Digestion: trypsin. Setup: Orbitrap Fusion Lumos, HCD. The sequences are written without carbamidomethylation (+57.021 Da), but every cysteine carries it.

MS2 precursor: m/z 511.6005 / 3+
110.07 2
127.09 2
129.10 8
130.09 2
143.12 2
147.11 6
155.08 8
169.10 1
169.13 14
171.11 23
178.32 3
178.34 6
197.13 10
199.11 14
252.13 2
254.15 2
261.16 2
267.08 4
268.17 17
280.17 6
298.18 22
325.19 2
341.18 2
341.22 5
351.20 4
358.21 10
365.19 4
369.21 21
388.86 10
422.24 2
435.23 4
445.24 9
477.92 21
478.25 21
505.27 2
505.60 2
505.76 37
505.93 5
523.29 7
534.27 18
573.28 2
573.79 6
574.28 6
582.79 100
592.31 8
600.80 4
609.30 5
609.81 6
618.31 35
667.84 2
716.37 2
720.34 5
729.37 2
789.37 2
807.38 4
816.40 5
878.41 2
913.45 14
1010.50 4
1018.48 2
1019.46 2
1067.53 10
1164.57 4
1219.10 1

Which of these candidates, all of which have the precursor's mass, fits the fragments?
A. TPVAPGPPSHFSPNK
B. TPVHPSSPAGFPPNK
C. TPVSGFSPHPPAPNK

Select A (TPVAPGPPSHFSPNK).

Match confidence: 99%
Interpreted peaks: {"imm H": 110.07, "int. PG-CO": 127.09, "y1-H2O+": 129.10, "y1-NH3+": 130.09, "y1+": 147.11, "int. PG": 155.08, "int. AP": 169.10, "int. PV-CO": 169.13, "a2+": 171.11, "int. PV": 197.13, "b2+": 199.11, "int. PGP": 252.13, "y2+": 261.16, "int. PVA": 268.17, "b3-H2O+": 280.17, "b3+": 298.18, "int. VAPG": 325.19, "y3-NH3+": 341.18, "a4+": 341.22, "b4-H2O+": 351.20, "y3+": 358.21, "y6++": 365.19, "b4+": 369.21, "int. PVAPG": 422.24, "y4+": 445.24, "y14+++": 477.92, "y14+++ 13C": 478.25, "b6-H2O+": 505.27, "p-H2O+++": 505.60, "y9++": 505.76, "p-NH3+++": 505.93, "b6+": 523.29, "y10++": 534.27, "int. PGPPSH": 573.28, "y11-H2O++": 573.79, "y11-NH3++": 574.28, "y11++": 582.79, "y5+": 592.31, "y12-H2O++": 609.30, "y12-H2O++ 13C": 609.81, "y12++": 618.31, "y13++": 667.84, "y14++": 716.37, "y6+": 729.37, "y7+": 816.40, "y8+": 913.45, "y9+": 1010.50, "y10+": 1067.53, "y11+": 1164.57}